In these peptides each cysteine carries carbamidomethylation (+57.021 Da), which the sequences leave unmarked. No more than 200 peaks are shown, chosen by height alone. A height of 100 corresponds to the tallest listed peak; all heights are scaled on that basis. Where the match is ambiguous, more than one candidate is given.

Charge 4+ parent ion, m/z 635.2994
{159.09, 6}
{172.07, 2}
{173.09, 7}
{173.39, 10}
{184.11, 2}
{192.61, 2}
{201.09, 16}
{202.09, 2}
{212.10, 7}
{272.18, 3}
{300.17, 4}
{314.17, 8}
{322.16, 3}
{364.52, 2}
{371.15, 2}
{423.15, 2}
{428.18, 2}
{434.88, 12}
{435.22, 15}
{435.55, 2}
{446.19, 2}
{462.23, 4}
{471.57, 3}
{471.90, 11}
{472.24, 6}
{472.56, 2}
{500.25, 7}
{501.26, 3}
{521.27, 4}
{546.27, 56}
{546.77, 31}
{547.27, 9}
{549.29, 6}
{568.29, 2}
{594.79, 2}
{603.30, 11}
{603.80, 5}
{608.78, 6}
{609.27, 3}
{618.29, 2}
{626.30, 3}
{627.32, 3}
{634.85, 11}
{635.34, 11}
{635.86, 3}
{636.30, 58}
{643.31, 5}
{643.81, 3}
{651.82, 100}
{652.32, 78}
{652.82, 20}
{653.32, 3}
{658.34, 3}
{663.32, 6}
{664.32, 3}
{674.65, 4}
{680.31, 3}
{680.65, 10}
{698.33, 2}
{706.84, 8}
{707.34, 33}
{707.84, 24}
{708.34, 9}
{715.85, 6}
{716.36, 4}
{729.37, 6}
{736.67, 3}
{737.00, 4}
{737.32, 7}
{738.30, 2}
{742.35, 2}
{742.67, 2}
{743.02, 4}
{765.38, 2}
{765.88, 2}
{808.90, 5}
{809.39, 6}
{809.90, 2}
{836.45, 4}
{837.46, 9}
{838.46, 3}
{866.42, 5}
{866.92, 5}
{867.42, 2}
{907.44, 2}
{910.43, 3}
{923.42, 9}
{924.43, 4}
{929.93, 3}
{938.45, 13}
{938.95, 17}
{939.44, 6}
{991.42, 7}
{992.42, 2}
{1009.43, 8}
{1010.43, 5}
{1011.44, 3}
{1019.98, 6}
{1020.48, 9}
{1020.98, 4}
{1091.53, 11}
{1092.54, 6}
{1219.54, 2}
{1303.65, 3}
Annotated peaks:
* 521.27 = y5
* 658.34 = y6 +H
* 729.37 = y7 +A
* 866.42 = y8 +H
* 462.23 = y9²⁺ +G
* 1091.53 = y11 +PA
* 546.27 = y11²⁺
* 364.52 = y11³⁺
* 603.30 = y12²⁺ +N
* 651.82 = y13²⁺ +P
* 434.88 = y13³⁺
* 715.85 = y14²⁺ +Q
* 765.38 = y15²⁺ +V
* 808.90 = y16²⁺ +S
* 938.45 = y19²⁺ +GSD
* 1019.98 = y20²⁺ +Y
* 680.31 = y20³⁺
* 742.35 = y21³⁺ +W
* 201.09 = b2 +AE
* 314.17 = b3 +I
* 500.25 = b4 +W
* 663.32 = b5 +Y
* 1009.43 = b9
* 643.31 = y13-NH3²⁺
* 706.84 = y14-H2O²⁺
* 707.34 = y14-NH3²⁺
* 929.93 = y19-NH3²⁺
* 991.42 = b9-H2O
* 1219.54 = b11-NH3
* 173.09 = a2
* 184.11 = PN-CO internal
* 212.10 = PN internal
* 272.18 = IW-CO internal
* 300.17 = IW internal
* 423.15 = YGSD internal
* 159.09 = imm. W
* 202.09 = b2 iso1
* 435.22 = y13³⁺ iso1
* 435.55 = y13³⁺ iso2
* 501.26 = b4 iso1
* 546.77 = y11²⁺ iso1
* 547.27 = y11²⁺ iso2
* 603.80 = y12²⁺ iso1
* 643.81 = y13-NH3²⁺ iso1
* 652.32 = y13²⁺ iso1
* 652.82 = y13²⁺ iso2
* 653.32 = y13²⁺ iso3
* 664.32 = b5 iso1
* 707.84 = y14-NH3²⁺ iso1
* 708.34 = y14-NH3²⁺ iso2
* 716.36 = y14²⁺ iso1
* 765.88 = y15²⁺ iso1
* 867.42 = y8 iso1
* 938.95 = y19²⁺ iso1
* 939.44 = y19²⁺ iso2
* 992.42 = b9-H2O iso1
* 1010.43 = b9 iso1
* 1011.44 = b9 iso2
* 1020.48 = y20²⁺ iso1
* 1020.98 = y20²⁺ iso2
* 1092.54 = y11 iso1
Possible identities:
* AEIWYGSDSVQPNPAGHAHSGTTR (prob. 0.99)
Chemical formula: C109H160N34O37
Monoisotopic mass: 2537.1684 Da
Precursor mass error: +0.1 ppm
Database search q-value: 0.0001
Measured neutral mass: 2537.168 Da
Residues the ladder does not order: A1-E2, G6-D8, P14-A15, S20-R24

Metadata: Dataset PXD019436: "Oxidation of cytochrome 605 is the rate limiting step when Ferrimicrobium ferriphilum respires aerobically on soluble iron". This one is from Ferrimicrobium acidiphilum DSM 19497. Digestion protease: trypsin. Fragment spectra were generated by HCD and measured on Orbitrap Fusion.